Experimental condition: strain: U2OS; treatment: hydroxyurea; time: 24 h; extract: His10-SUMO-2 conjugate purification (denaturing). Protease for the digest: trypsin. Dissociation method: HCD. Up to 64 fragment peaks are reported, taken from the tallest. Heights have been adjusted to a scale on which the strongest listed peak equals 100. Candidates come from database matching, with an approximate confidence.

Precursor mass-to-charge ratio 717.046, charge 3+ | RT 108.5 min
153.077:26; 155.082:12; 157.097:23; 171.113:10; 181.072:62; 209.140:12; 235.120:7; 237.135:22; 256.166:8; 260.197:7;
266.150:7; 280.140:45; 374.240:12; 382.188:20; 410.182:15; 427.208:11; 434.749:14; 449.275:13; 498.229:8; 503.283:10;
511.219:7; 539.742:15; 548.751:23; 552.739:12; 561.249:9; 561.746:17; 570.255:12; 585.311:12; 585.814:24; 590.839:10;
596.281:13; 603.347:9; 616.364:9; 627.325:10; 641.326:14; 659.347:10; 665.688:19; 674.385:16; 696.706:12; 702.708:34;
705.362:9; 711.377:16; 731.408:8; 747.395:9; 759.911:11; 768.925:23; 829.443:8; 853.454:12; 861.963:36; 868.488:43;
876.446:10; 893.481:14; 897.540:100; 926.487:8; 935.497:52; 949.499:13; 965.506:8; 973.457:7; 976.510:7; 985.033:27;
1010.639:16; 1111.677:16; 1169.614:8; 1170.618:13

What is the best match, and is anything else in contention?
(+43.01)-HVFWGSGSHTLPALLENLK
Certainty: confident

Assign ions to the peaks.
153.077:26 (a_1); 155.082:12 (?); 157.097:23 (?); 171.113:10 (?); 181.072:62 (b_1); 209.140:12 (?); 235.120:7 (?); 237.135:22 (?); 256.166:8 (?); 260.197:7 (y_2);
266.150:7 (?); 280.140:45 (b_2); 374.240:12 (y_3); 382.188:20 (?); 410.182:15 (?); 427.208:11 (b_3); 434.749:14 (?); 449.275:13 (y_8 2+); 498.229:8 (?); 503.283:10 (y_4);
511.219:7 (?); 539.742:15 (?); 548.751:23 (?); 552.739:12 (?); 561.249:9 (b_10-H2O 2+); 561.746:17 (?); 570.255:12 (b_10 2+); 585.311:12 (?); 585.814:24 (?); 590.839:10 (?);
596.281:13 (?); 603.347:9 (?); 616.364:9 (y_5); 627.325:10 (?); 641.326:14 (?); 659.347:10 (?); 665.688:19 (?); 674.385:16 (?); 696.706:12 (?); 702.708:34 (?);
705.362:9 (?); 711.377:16 (?); 731.408:8 (y_14-H2O 2+); 747.395:9 (?); 759.911:11 (y_15-H2O 2+); 768.925:23 (y_15 2+); 829.443:8 (?); 853.454:12 (y_16-NH3 2+); 861.963:36 (y_16 2+); 868.488:43 (?);
876.446:10 (?); 893.481:14 (?); 897.540:100 (y_8); 926.487:8 (y_17-H2O 2+); 935.497:52 (y_17 2+); 949.499:13 (?); 965.506:8 (?); 973.457:7 (?); 976.510:7 (y_18-NH3 2+); 985.033:27 (y_18 2+);
1010.639:16 (?); 1111.677:16 (y_10); 1169.614:8 (?); 1170.618:13 (?)

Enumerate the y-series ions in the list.
y2, y3, y4, y5, y8, y10, y15, y16, y17 and y18.

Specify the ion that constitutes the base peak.
The identity of the m/z 897.540 peak is y_8: the last 8 residues (PALLENLK), charge 1+.